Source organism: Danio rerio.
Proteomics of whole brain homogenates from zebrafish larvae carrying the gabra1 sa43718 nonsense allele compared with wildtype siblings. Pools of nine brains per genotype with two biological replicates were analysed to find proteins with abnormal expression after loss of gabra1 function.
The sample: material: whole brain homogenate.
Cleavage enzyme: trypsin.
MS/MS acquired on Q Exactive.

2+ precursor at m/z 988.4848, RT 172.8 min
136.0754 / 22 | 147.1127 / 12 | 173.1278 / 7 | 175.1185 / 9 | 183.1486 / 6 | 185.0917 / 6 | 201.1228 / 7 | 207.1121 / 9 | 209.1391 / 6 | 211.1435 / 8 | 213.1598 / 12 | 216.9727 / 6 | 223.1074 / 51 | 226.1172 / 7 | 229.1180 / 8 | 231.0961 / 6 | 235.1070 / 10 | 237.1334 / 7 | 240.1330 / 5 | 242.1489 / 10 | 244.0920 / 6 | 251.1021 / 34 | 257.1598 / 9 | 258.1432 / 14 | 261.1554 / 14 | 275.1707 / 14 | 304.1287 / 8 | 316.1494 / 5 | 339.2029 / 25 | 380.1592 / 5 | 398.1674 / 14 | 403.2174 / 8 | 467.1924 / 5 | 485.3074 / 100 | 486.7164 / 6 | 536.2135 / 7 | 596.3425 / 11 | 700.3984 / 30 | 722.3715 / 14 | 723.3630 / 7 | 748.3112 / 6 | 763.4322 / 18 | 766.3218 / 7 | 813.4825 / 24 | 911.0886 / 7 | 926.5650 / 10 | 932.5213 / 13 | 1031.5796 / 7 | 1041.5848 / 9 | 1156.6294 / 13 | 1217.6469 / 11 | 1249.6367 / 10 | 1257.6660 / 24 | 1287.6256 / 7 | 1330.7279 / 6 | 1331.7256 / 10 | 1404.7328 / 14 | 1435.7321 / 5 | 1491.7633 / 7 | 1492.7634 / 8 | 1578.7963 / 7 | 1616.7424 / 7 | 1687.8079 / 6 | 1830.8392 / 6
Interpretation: SYFSSFTDDIISQPLQK, probability 0.99
Mods: none
Molecular formula: C90H134N20O30
Monoisotopic mass: 1974.9575 Da
Precursor error: -1.2 ppm
Share of listed intensity explained: 66%
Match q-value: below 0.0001
Order not shown by the fragments: S1-Y2, T7-D8, S12-Q13, P14-L15
Peak identities:
485.3074,y4
223.1074,a2
251.1021,b2
700.3984,y6
339.2029,internal QPL
813.4825,y7
1257.6660,y11
136.0754,immonium Y
275.1707,y2
258.1432,y2-NH3
398.1674,b3
1404.7328,y12
147.1127,y1
596.3425,y5-NH3
926.5650,y8
235.1070,internal FS
242.1489,internal LQ
1041.5848,y9
257.1598,y2-H2O
207.1121,internal FS-CO
211.1435,internal PL
1492.7634,y13 iso1
229.1180,internal DI
1578.7963,y14
226.1172,internal QP
173.1278,internal IS-CO
201.1228,internal IS
1491.7633,y13
183.1486,internal PL-CO
380.1592,b3-H2O
467.1924,b4-H2O